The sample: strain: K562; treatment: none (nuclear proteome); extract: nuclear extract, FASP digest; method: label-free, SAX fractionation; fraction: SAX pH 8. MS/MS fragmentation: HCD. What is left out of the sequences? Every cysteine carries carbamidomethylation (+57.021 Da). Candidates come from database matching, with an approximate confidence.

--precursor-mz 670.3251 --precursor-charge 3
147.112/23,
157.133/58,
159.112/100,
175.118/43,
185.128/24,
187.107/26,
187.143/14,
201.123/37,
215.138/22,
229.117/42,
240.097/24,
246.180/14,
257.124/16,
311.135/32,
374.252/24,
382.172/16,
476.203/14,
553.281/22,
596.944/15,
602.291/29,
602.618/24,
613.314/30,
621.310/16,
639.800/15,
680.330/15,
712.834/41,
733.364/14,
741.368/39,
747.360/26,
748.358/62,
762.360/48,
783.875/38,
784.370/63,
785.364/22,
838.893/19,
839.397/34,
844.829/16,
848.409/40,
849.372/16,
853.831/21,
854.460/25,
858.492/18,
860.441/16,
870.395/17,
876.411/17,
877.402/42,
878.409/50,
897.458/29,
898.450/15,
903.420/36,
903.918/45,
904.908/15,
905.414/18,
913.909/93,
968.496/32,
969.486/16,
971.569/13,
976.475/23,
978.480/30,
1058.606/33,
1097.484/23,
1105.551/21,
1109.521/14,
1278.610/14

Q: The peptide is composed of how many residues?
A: The peptide is 17 residues long.

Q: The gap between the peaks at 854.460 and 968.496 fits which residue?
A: The difference is 114.036, which corresponds to asparagine (N), residue mass 114.043.

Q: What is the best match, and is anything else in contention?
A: SVQQAAFGDHNIQYQFR
Assignment confidence: very high, 99%

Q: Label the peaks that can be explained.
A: 159.11: a2 | 175.12: y1 | 187.11: b2 | 553.28: y8^2 | 602.29: y9-NH3^2 | 613.31: y4 | 712.83: y11^2 | 741.37: y5 | 748.36: y12^2 | 783.88: y13^2 | 784.37: y13^2 13C | 838.89: y14-H2O^2 | 839.40: y14-NH3^2 | 854.46: y6 | 903.42: y15-NH3^2 | 903.92: y15-NH3^2 13C | 968.50: y7 | 1105.55: y8

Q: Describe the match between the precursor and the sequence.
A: With a calculated m/z of 670.3257, the error comes to -0.8 ppm.

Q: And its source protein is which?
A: Upstream stimulatory factor 2 (USF2, Q15853), residues 53 to 69.

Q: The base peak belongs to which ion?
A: What appears at m/z 159.112 is a2, namely the first 2 residues (SV), charge 1+, minus CO.

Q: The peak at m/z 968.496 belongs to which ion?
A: m/z 968.496 = y7; the last 7 residues (NIQYQFR), charge 1+.